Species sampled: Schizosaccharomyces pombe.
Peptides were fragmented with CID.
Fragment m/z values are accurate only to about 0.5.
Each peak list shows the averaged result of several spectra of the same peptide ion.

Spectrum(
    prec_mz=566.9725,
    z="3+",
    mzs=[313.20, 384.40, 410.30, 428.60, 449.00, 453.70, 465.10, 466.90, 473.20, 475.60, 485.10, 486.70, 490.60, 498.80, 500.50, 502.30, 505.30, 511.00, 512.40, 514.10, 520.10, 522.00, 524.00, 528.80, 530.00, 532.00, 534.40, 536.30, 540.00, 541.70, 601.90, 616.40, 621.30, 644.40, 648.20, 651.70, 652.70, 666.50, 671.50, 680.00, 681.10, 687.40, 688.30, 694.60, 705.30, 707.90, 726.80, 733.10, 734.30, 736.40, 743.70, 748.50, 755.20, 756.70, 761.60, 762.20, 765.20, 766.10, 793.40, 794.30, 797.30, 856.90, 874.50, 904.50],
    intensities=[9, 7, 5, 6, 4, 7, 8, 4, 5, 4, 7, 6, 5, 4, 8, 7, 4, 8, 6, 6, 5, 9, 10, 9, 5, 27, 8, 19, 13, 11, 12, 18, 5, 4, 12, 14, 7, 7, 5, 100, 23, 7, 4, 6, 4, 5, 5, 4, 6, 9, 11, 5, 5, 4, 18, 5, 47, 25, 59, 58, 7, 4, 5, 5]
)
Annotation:
m/z 601.90: y10²⁺
m/z 680.00: y12²⁺
m/z 736.40: y13²⁺
m/z 765.20: y14²⁺
m/z 793.40: y15²⁺
m/z 644.40: b7
m/z 313.20: a4
m/z 616.40: a7
m/z 651.70: y11²⁺ or b13²⁺
Best candidate: IGGLGVM(+15.99)AQLM(+15.99)AQHLK
Match probability: 99%
Modified residues: oxidation on M7 and oxidation on M11
Calculated monoisotopic mass: 1697.8957 Da
Matched intensity: 36%
Bonds covered: 6 of 15
From protein: Cell wall alpha-1,3-glucan synthase ags1 (ags1, Q9USK8)
Stretches of unproven order: G5-V6, A8-K16